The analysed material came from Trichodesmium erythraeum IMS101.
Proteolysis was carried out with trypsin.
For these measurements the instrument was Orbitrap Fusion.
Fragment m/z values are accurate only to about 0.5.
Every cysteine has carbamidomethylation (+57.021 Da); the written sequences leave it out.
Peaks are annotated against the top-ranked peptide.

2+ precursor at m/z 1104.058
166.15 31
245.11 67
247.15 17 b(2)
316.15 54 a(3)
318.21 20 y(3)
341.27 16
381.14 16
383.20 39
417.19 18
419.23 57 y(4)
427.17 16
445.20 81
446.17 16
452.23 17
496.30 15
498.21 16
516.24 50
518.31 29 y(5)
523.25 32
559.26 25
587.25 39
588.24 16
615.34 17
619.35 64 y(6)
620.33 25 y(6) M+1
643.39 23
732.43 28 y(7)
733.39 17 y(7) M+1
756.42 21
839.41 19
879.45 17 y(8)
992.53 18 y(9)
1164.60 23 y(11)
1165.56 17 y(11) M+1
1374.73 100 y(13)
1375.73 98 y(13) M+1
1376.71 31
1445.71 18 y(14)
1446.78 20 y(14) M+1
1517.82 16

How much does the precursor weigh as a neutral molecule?
Evaluating 2 × (m/z − 1.00728) gives 2206.101 Da.

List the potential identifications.
VM(ox)PM(ox)AEAAPLGDLFITVTGNK [confident]

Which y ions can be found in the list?
y3, y4, y5, y6, y7, y8, y9, y11, y13 and y14.

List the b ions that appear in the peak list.
b2.

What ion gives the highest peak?
It is y(13) at m/z 1374.73: the last 13 residues (PLGDLFITVTGNK), charge 1+.